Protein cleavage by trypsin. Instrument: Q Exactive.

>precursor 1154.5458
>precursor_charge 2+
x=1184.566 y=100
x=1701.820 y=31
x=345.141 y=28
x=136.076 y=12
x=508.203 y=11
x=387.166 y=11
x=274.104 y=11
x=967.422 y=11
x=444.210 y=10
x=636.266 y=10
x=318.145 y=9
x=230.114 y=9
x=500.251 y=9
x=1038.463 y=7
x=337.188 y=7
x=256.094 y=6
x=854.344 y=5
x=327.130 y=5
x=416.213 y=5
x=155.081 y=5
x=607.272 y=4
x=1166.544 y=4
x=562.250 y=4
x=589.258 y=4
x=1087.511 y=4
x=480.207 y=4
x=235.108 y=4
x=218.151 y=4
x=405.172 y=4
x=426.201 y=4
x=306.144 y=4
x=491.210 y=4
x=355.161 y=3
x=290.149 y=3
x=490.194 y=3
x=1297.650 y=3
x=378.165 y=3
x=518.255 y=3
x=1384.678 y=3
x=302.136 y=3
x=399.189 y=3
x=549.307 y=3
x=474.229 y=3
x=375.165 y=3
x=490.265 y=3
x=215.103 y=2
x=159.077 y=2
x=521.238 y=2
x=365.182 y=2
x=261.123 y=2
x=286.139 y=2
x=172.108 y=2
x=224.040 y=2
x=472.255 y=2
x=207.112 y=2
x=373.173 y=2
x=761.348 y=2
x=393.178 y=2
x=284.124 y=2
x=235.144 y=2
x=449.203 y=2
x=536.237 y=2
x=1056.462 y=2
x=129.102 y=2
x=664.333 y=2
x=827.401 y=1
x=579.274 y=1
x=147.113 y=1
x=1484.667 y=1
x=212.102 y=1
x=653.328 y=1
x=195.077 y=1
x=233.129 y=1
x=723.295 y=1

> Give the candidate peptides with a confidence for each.
VDSAAYPGYSIPPYYDSMIAK [0.99]

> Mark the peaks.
{"y1-H2O+": 129.102, "Y immonium": 136.076, "y1+": 147.113, "internal PG": 155.081, "internal SA": 159.077, "internal AY-CO": 207.112, "internal SAA-H2O": 212.102, "b2+": 215.103, "y2+": 218.151, "internal SAA": 230.114, "internal YP-CO": 233.129, "internal AY": 235.108, "internal DSA-H2O": 256.094, "internal YP": 261.123, "internal DSA": 274.104, "b3-H2O+": 284.124, "b3+": 302.136, "internal AAY": 306.144, "internal YPG": 318.145, "internal DSAA": 345.141, "b4-H2O+": 355.161, "b4+": 373.173, "internal SAAY": 393.178, "a5+": 416.213, "b5-H2O+": 426.201, "b5+": 444.210, "internal PPYY": 521.238, "y5+": 549.307, "a6+": 579.274, "b6-H2O+": 589.258, "b6+": 607.272, "internal PPYYD": 636.266, "y6+": 664.333, "internal PPYYDS": 723.295, "b8+": 761.348, "y7+": 827.401, "y9+": 1087.511, "y10+": 1184.566, "y11+": 1297.650, "y12+": 1384.678, "y15+": 1701.820}

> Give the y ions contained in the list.
y1, y2, y5, y6, y7, y9, y10, y11, y12 and y15.

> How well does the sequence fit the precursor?
Taking 1154.5457 as the calculated m/z, the error equals 0.0 ppm.